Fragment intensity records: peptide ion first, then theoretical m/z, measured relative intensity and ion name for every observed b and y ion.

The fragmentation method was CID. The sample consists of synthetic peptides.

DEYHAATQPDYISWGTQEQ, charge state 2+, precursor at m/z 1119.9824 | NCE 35
Mz: 404.18 rel: 0.021 label: y3
Mz: 408.14 rel: 0.001 label: b3
Mz: 505.23 rel: 0.027 label: y4
Mz: 507.22 rel: 0.011 label: b9++
Mz: 545.20 rel: 0.058 label: b4
Mz: 562.25 rel: 0.087 label: y5
Mz: 616.24 rel: 0.070 label: b5
Mz: 646.26 rel: 0.002 label: b11++
Mz: 687.27 rel: 0.151 label: b6
Mz: 746.32 rel: 0.017 label: b13++
Mz: 748.33 rel: 0.182 label: y6
Mz: 788.32 rel: 0.096 label: b7
Mz: 835.36 rel: 0.461 label: y7
Mz: 839.36 rel: 0.011 label: b14++
Mz: 916.38 rel: 0.910 label: b8
Mz: 916.42 rel: 0.910 label: y16++
Mz: 918.40 rel: 0.021 label: b16++
Mz: 948.44 rel: 0.142 label: y8
Mz: 982.43 rel: 0.086 label: b17++
Mz: 997.95 rel: 0.067 label: y17++
Mz: 1013.43 rel: 0.028 label: b9
Mz: 1046.95 rel: 0.375 label: b18++
Mz: 1062.47 rel: 0.088 label: y18++
Mz: 1111.51 rel: 0.007 label: y9
Mz: 1128.46 rel: 0.032 label: b10
Mz: 1226.53 rel: 0.013 label: y10
Mz: 1291.52 rel: 0.201 label: b11
Mz: 1323.59 rel: 1.000 label: y11
Mz: 1404.61 rel: 0.878 label: b12
Mz: 1451.64 rel: 0.085 label: y12
Mz: 1491.64 rel: 0.228 label: b13
Mz: 1552.69 rel: 0.066 label: y13
Mz: 1623.73 rel: 0.015 label: y14
Mz: 1677.72 rel: 0.300 label: b14
Mz: 1694.77 rel: 0.019 label: y15
Mz: 1734.74 rel: 0.065 label: b15
Mz: 1831.82 rel: 0.002 label: y16
Mz: 1835.79 rel: 0.062 label: b16
Mz: 1963.85 rel: 0.053 label: b17

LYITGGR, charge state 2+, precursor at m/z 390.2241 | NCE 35
Mz: 175.12 rel: 0.030 label: y1
Mz: 232.14 rel: 0.011 label: y2
Mz: 252.15 rel: 0.025 label: y5++
Mz: 277.15 rel: 0.795 label: b2
Mz: 289.16 rel: 0.151 label: y3
Mz: 333.68 rel: 0.011 label: y6++
Mz: 390.21 rel: 0.001 label: y4
Mz: 390.24 rel: 0.001 label: b3
Mz: 491.29 rel: 0.079 label: b4
Mz: 503.29 rel: 1.000 label: y5
Mz: 548.31 rel: 0.005 label: b5
Mz: 605.33 rel: 0.001 label: b6
Mz: 666.36 rel: 0.048 label: y6

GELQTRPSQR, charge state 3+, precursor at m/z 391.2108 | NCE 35
Mz: 152.09 rel: 0.002 label: y2++
Mz: 175.12 rel: 0.018 label: y1
Mz: 187.07 rel: 0.229 label: b2
Mz: 244.13 rel: 0.091 label: y4++
Mz: 300.16 rel: 0.088 label: b3
Mz: 303.18 rel: 0.008 label: y2
Mz: 322.19 rel: 0.047 label: y5++
Mz: 343.19 rel: 0.367 label: b6++
Mz: 372.71 rel: 0.387 label: y6++
Mz: 390.21 rel: 0.001 label: y3
Mz: 391.71 rel: 0.001 label: b7++
Mz: 428.21 rel: 0.077 label: b4
Mz: 435.23 rel: 0.010 label: b8++
Mz: 436.74 rel: 0.492 label: y7++
Mz: 487.26 rel: 0.335 label: y4
Mz: 493.28 rel: 1.000 label: y8++
Mz: 529.26 rel: 0.016 label: b5
Mz: 643.36 rel: 0.002 label: y5
Mz: 685.36 rel: 0.035 label: b6
Mz: 782.42 rel: 0.002 label: b7

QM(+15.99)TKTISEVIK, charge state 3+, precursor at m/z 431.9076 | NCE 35
Mz: 147.11 rel: 0.058 label: y1
Mz: 180.14 rel: 0.002 label: y3++
Mz: 244.66 rel: 0.022 label: y4++
Mz: 253.13 rel: 0.018 label: b4++
Mz: 260.20 rel: 0.044 label: y2
Mz: 276.10 rel: 0.028 label: b2
Mz: 288.17 rel: 0.102 label: y5++
Mz: 344.72 rel: 0.075 label: y6++
Mz: 359.27 rel: 0.117 label: y3
Mz: 360.19 rel: 0.158 label: b6++
Mz: 377.15 rel: 0.019 label: b3
Mz: 395.24 rel: 0.209 label: y7++
Mz: 459.29 rel: 0.107 label: y8++
Mz: 468.23 rel: 0.019 label: b8++
Mz: 488.31 rel: 0.187 label: y4
Mz: 505.24 rel: 0.051 label: b4
Mz: 509.81 rel: 0.171 label: y9++
Mz: 517.76 rel: 0.107 label: b9++
Mz: 574.30 rel: 0.043 label: b10++
Mz: 575.34 rel: 1.000 label: y5
Mz: 583.33 rel: 0.087 label: y10++
Mz: 606.29 rel: 0.029 label: b5
Mz: 688.42 rel: 0.097 label: y6
Mz: 719.38 rel: 0.010 label: b6
Mz: 789.47 rel: 0.045 label: y7
Mz: 806.41 rel: 0.001 label: b7
Mz: 917.57 rel: 0.002 label: y8
Mz: 935.45 rel: 0.001 label: b8
Mz: 1018.61 rel: 0.005 label: y9
Mz: 1034.52 rel: 0.003 label: b9

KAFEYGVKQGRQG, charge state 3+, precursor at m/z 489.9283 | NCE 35
Mz: 200.14 rel: 0.013 label: b2
Mz: 204.10 rel: 0.014 label: y2
Mz: 209.11 rel: 0.011 label: y4++
Mz: 273.14 rel: 0.023 label: y5++
Mz: 320.16 rel: 0.018 label: b5++
Mz: 337.19 rel: 0.093 label: y6++
Mz: 347.21 rel: 0.024 label: b3
Mz: 360.20 rel: 0.041 label: y3
Mz: 398.21 rel: 0.049 label: b7++
Mz: 415.24 rel: 0.097 label: y8++
Mz: 417.22 rel: 0.162 label: y4
Mz: 462.25 rel: 0.339 label: b8++
Mz: 476.25 rel: 0.294 label: b4
Mz: 496.77 rel: 0.155 label: y9++
Mz: 526.28 rel: 0.057 label: b9++
Mz: 545.28 rel: 0.190 label: y5
Mz: 554.79 rel: 0.109 label: b10++
Mz: 561.29 rel: 0.203 label: y10++
Mz: 634.82 rel: 0.498 label: y11++
Mz: 639.31 rel: 0.100 label: b5
Mz: 670.34 rel: 1.000 label: y12++
Mz: 673.37 rel: 0.064 label: y6
Mz: 696.34 rel: 0.223 label: b6
Mz: 696.87 rel: 0.138 label: b12++
Mz: 772.44 rel: 0.017 label: y7
Mz: 795.40 rel: 0.064 label: b7
Mz: 829.46 rel: 0.019 label: y8
Mz: 923.50 rel: 0.016 label: b8
Mz: 992.53 rel: 0.004 label: y9

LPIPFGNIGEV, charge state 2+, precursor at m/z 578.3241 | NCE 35
Mz: 211.14 rel: 0.074 label: b2
Mz: 247.13 rel: 0.022 label: y2
Mz: 304.15 rel: 0.085 label: y3
Mz: 324.23 rel: 0.670 label: b3
Mz: 417.23 rel: 0.105 label: y4
Mz: 421.28 rel: 0.016 label: b4
Mz: 531.28 rel: 0.016 label: y5
Mz: 568.35 rel: 0.405 label: b5
Mz: 588.30 rel: 0.067 label: y6
Mz: 625.37 rel: 0.011 label: b6
Mz: 735.37 rel: 0.021 label: y7
Mz: 739.41 rel: 0.142 label: b7
Mz: 832.42 rel: 1.000 label: y8
Mz: 852.50 rel: 0.317 label: b8
Mz: 909.52 rel: 0.216 label: b9
Mz: 945.50 rel: 0.013 label: y9
Mz: 1038.56 rel: 0.884 label: b10
Mz: 1042.56 rel: 0.010 label: y10

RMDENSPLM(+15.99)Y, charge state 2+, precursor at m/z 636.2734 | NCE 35
Mz: 182.08 rel: 0.008 label: y1
Mz: 288.15 rel: 0.010 label: b2
Mz: 323.63 rel: 0.001 label: b5++
Mz: 329.12 rel: 0.180 label: y2
Mz: 367.15 rel: 0.001 label: b6++
Mz: 403.18 rel: 0.028 label: b3
Mz: 415.68 rel: 0.013 label: b7++
Mz: 442.20 rel: 0.024 label: y3
Mz: 472.22 rel: 0.073 label: b8++
Mz: 532.22 rel: 0.083 label: b4
Mz: 539.25 rel: 0.501 label: y4
Mz: 545.74 rel: 1.000 label: b9++
Mz: 626.29 rel: 0.047 label: y5
Mz: 646.26 rel: 0.117 label: b5
Mz: 733.29 rel: 0.570 label: b6
Mz: 740.33 rel: 0.020 label: y6
Mz: 830.35 rel: 0.015 label: b7
Mz: 869.37 rel: 0.010 label: y7
Mz: 943.43 rel: 0.330 label: b8
Mz: 984.40 rel: 0.010 label: y8
Mz: 1090.47 rel: 0.137 label: b9
Mz: 1115.44 rel: 0.001 label: y9

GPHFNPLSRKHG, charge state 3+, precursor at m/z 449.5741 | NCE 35
Mz: 155.08 rel: 0.028 label: b2
Mz: 171.10 rel: 0.002 label: y3++
Mz: 213.10 rel: 0.344 label: y2
Mz: 220.11 rel: 0.001 label: b4++
Mz: 277.13 rel: 0.005 label: b5++
Mz: 292.14 rel: 0.122 label: b3
Mz: 292.67 rel: 0.122 label: y5++
Mz: 325.66 rel: 0.126 label: b6++
Mz: 341.19 rel: 0.013 label: y3
Mz: 349.21 rel: 0.005 label: y6++
Mz: 382.20 rel: 0.070 label: b7++
Mz: 425.71 rel: 0.023 label: b8++
Mz: 454.76 rel: 0.058 label: y8++
Mz: 497.29 rel: 0.029 label: y4
Mz: 503.76 rel: 0.035 label: b9++
Mz: 528.29 rel: 0.793 label: y9++
Mz: 553.25 rel: 0.084 label: b5
Mz: 567.81 rel: 1.000 label: b10++
Mz: 584.33 rel: 0.414 label: y5
Mz: 596.82 rel: 0.514 label: y10++
Mz: 636.34 rel: 0.005 label: b11++
Mz: 645.35 rel: 0.003 label: y11++
Mz: 650.30 rel: 0.011 label: b6
Mz: 697.41 rel: 0.040 label: y6
Mz: 763.39 rel: 0.007 label: b7
Mz: 794.46 rel: 0.053 label: y7
Mz: 850.42 rel: 0.002 label: b8
Mz: 908.51 rel: 0.019 label: y8
Mz: 1006.52 rel: 0.001 label: b9
Mz: 1055.57 rel: 0.002 label: y9
Mz: 1134.62 rel: 0.001 label: b10

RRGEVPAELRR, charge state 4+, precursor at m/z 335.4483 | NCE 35
Mz: 105.07 rel: 0.001 label: b2+++
Mz: 124.08 rel: 0.001 label: b3+++
Mz: 148.77 rel: 0.002 label: y3+++
Mz: 157.11 rel: 0.014 label: b2++
Mz: 166.11 rel: 0.009 label: y2++
Mz: 175.12 rel: 0.120 label: y1
Mz: 185.62 rel: 0.009 label: b3++
Mz: 200.12 rel: 0.001 label: b5+++
Mz: 222.66 rel: 0.878 label: y3++
Mz: 232.47 rel: 0.002 label: b6+++
Mz: 247.82 rel: 0.021 label: y6+++
Mz: 250.14 rel: 0.078 label: b4++
Mz: 256.15 rel: 0.006 label: b7+++
Mz: 287.18 rel: 0.006 label: y4++
Mz: 299.67 rel: 0.117 label: b5++
Mz: 313.21 rel: 0.008 label: b2
Mz: 322.70 rel: 0.010 label: y5++
Mz: 323.85 rel: 0.003 label: y8+++
Mz: 331.22 rel: 0.001 label: y2
Mz: 336.86 rel: 0.001 label: b9+++
Mz: 348.20 rel: 0.035 label: b6++
Mz: 370.23 rel: 0.071 label: b3
Mz: 371.22 rel: 0.159 label: y6++
Mz: 383.72 rel: 0.203 label: b7++
Mz: 388.89 rel: 0.098 label: b10+++
Mz: 394.89 rel: 0.091 label: y10+++
Mz: 420.76 rel: 0.031 label: y7++
Mz: 444.30 rel: 0.006 label: y3
Mz: 448.24 rel: 1.000 label: b8++
Mz: 485.28 rel: 0.003 label: y8++
Mz: 499.27 rel: 0.004 label: b4
Mz: 504.78 rel: 0.012 label: b9++
Mz: 513.79 rel: 0.021 label: y9++
Mz: 573.35 rel: 0.002 label: y4
Mz: 591.84 rel: 0.001 label: y10++
Mz: 598.34 rel: 0.006 label: b5
Mz: 644.38 rel: 0.001 label: y5
Mz: 695.39 rel: 0.001 label: b6
Mz: 741.44 rel: 0.001 label: y6
Mz: 766.43 rel: 0.001 label: b7
Mz: 895.47 rel: 0.001 label: b8